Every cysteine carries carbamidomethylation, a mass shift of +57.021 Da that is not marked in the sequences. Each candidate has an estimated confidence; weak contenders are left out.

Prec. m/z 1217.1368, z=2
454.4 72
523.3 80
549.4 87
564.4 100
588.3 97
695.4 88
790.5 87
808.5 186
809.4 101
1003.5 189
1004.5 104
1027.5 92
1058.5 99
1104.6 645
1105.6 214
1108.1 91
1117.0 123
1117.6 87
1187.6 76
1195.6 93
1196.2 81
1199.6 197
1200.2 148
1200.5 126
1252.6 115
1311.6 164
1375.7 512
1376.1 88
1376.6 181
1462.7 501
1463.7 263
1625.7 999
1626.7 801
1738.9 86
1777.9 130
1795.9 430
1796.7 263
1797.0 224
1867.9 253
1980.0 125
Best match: LSGPVLAGIYSGTITNWDDAAIAK
Reliability: 90%
Other contenders: -
Modifications: none
Formula: C110H173N27O35
Calculated mass: 2432.2587 Da
Precursor error: +0.1 ppm
Explained intensity: 77%
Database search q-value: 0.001
From protein: Phosphate-binding protein PstS (BAE27_10160, A0A1E7YL86)
Precursor neutral mass: 2432.259 Da
Order not fixed by the main ion series: L1-S2, G3-V5, L6-A7, G12-I14, N16-D18, D19-K24
Peak annotations:
* 588.3 = y6
* 1003.5 = y9
* 1104.6 = y10
* 1375.7 = y13
* 1462.7 = y14
* 1625.7 = y15
* 1738.9 = y16
* 1795.9 = y17
* 1980.0 = y19
* 1117.0 = y22^2
* 454.4 = b5
* 695.4 = b8
* 808.5 = b9
* 1058.5 = b11
* 1199.6 = y11-18
* 1777.9 = y17-18
* 1108.1 = y22-18^2
* 549.4 = b6-18
* 790.5 = b9-18
* 809.4 = b9 13C
* 1004.5 = y9 13C
* 1105.6 = y10 13C
* 1463.7 = y14 13C
* 1626.7 = y15 13C
* 1796.7 = y17 13C

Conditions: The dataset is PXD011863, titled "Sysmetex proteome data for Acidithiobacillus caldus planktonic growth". Biological source: Acidithiobacillus caldus. Conditions of this sample: material: planktonic cells. The peptides result from digestion with trypsin. MS/MS acquired on LTQ Orbitrap Elite. Fragment masses are of low resolution, good to about 0.5 m/z.